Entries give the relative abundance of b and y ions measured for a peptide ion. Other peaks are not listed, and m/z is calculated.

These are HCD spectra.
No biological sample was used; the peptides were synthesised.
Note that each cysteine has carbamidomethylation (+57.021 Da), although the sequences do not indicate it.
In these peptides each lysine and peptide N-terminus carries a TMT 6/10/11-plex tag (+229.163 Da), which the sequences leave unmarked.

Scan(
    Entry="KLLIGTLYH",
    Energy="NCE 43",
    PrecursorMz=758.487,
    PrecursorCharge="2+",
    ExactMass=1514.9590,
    moz=np.array([156.077, 319.140, 463.844, 492.355, 542.878, 587.428, 599.420, 700.512, 813.596, 926.680, 983.702, 1084.749, 1197.833]),
    abundance=np.array([100, 17, 13, 33, 27, 37, 5, 26, 33, 17, 19, 16, 4]),
    ion=["y1+", "y2+", "b4++", "b5++", "b6++", "b1+", "b7++", "b2+", "b3+", "b4+", "b5+", "b6+", "b7+"]
)

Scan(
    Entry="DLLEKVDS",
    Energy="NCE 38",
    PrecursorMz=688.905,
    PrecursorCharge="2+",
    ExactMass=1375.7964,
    moz=np.array([345.197, 458.281, 529.337, 571.365, 578.871, 636.384, 677.403, 700.408, 806.446, 919.530, 1032.614]),
    abundance=np.array([47, 24, 28, 22, 16, 100, 15, 24, 12, 8, 11]),
    ion=["b1+", "b2+", "b5++", "b3+", "b6++", "b7++", "y4+", "b4+", "y5+", "y6+", "y7+"]
)

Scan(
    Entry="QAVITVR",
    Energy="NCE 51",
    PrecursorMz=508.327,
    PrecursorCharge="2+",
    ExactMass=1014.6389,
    moz=np.array([175.119, 274.187, 358.229, 375.235, 429.266, 488.319, 528.334, 587.388, 641.418, 658.425, 742.466]),
    abundance=np.array([75, 9, 61, 4, 100, 4, 66, 3, 11, 3, 2]),
    ion=["y1+", "y2+", "b1+", "y3+", "b2+", "y4+", "b3+", "y5+", "b4+", "y6+", "b5+"]
)

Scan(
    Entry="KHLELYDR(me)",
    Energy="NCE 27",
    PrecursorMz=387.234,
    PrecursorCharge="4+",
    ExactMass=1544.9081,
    moz=np.array([189.135, 234.116, 242.167, 279.862, 290.658, 294.218, 304.162, 322.876, 360.571, 362.747, 419.289, 453.268, 467.225, 483.810, 540.352, 580.309, 587.428, 709.352]),
    abundance=np.array([10, 2, 7, 4, 2, 6, 13, 26, 4, 100, 23, 1, 37, 47, 8, 27, 2, 8]),
    ion=["y1+", "y3++", "b2+++", "b3+++", "y4++", "b1++", "y2+", "b4+++", "b5+++", "b2++", "b3++", "b7+++", "y3+", "b4++", "b5++", "y4+", "b1+", "y5+"]
)

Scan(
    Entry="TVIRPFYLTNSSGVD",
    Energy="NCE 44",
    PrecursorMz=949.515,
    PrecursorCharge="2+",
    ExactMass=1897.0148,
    moz=np.array([134.045, 233.113, 290.135, 331.218, 377.167, 430.286, 543.370, 553.832, 610.374, 660.898, 699.471, 717.919, 761.435, 804.951, 833.462, 943.593, 1106.656, 1219.740, 1320.788, 1434.831]),
    abundance=np.array([6, 21, 2, 86, 1, 100, 47, 10, 9, 9, 10, 14, 6, 4, 4, 3, 4, 2, 2, 2]),
    ion=["y1+", "y2+", "y3+", "b1+", "y4+", "b2+", "b3+", "b7++", "b8++", "b9++", "b4+", "b10++", "b11++", "b12++", "b13++", "b6+", "b7+", "b8+", "b9+", "b10+"]
)

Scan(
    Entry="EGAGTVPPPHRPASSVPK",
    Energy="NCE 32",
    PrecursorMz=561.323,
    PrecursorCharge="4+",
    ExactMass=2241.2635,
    moz=np.array([237.168, 359.213, 376.276, 403.242, 416.234, 435.593, 467.944, 473.328, 487.271, 500.295, 544.293, 604.359, 645.341, 652.885, 701.412, 744.409, 749.938, 835.944, 885.478, 914.551]),
    abundance=np.array([14, 1, 11, 1, 4, 5, 31, 31, 5, 66, 12, 6, 71, 59, 78, 58, 100, 4, 2, 3]),
    ion=["y2++", "b1+", "y1+", "y9+++", "b2+", "y10+++", "y11+++", "y2+", "b3+", "y12+++", "b4+", "y9++", "b5+", "y10++", "y11++", "b6+", "y12++", "b15++", "b16++", "y7+"]
)

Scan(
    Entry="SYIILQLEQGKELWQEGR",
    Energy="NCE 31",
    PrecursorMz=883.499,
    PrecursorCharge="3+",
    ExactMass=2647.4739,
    moz=np.array([175.119, 232.140, 317.202, 361.183, 480.266, 489.242, 593.350, 666.367, 675.321, 706.434, 730.396, 788.405, 794.918, 819.518, 915.489, 931.045, 947.576, 972.031, 987.587, 1028.573, 1060.660, 1080.627, 1085.115, 1144.656, 1166.647, 1189.703, 1209.178, 1237.688]),
    abundance=np.array([42, 54, 23, 7, 24, 15, 49, 13, 11, 59, 42, 27, 11, 100, 21, 51, 32, 32, 48, 44, 20, 24, 30, 18, 35, 27, 42, 32]),
    ion=["y1+", "y2+", "b1+", "y3+", "b2+", "y4+", "b3+", "y9++", "y5+", "b4+", "y10++", "y6+", "y11++", "b5+", "y13++", "b12++", "b6+", "y14++", "b13++", "y15++", "b7+", "b14++", "y16++", "b15++", "y17++", "b8+", "b16++", "b17++"]
)

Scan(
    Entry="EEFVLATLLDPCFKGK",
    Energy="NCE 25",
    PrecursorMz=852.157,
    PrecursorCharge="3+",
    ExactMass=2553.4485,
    moz=np.array([433.297, 488.255, 597.857, 635.324, 655.371, 711.913, 734.392, 768.455, 818.978, 847.476, 854.497, 911.039, 918.513, 1019.561, 1034.107, 1061.587, 1132.645, 1194.707, 1245.729, 1360.756]),
    abundance=np.array([2, 2, 100, 1, 3, 2, 3, 1, 2, 4, 2, 3, 3, 2, 2, 2, 2, 3, 2, 27]),
    ion=["y2+", "b2+", "y6++", "b3+", "y7++", "y8++", "b4+", "y9++", "y10++", "b5+", "y11++", "y12++", "b6+", "b7+", "y14++", "b14++", "b8+", "y6+", "b9+", "b10+"]
)

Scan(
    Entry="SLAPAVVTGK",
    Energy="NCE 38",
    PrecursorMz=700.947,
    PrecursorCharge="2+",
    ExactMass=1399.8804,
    moz=np.array([317.202, 376.276, 430.286, 433.297, 501.323, 534.345, 598.376, 633.413, 669.413, 732.482, 768.482, 803.519, 867.550, 900.572, 968.598, 971.609, 1084.693]),
    abundance=np.array([62, 20, 87, 31, 100, 44, 5, 33, 24, 13, 20, 8, 10, 63, 4, 12, 3]),
    ion=["b1+", "y1+", "b2+", "y2+", "b3+", "y3+", "b4+", "y4+", "b5+", "y5+", "b6+", "y6+", "b7+", "y7+", "b8+", "y8+", "y9+"]
)

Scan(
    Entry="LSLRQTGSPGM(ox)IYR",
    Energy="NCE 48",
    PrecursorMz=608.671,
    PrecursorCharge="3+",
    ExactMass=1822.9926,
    moz=np.array([175.119, 338.182, 343.254, 350.239, 430.286, 451.266, 493.303, 536.819, 543.370, 585.346, 613.856, 699.471, 1072.631]),
    abundance=np.array([100, 17, 38, 27, 71, 15, 8, 27, 33, 3, 59, 8, 5]),
    ion=["y1+", "y2+", "b1+", "b4++", "b2+", "y3+", "b7++", "b8++", "b3+", "b9++", "b10++", "b4+", "b8+"]
)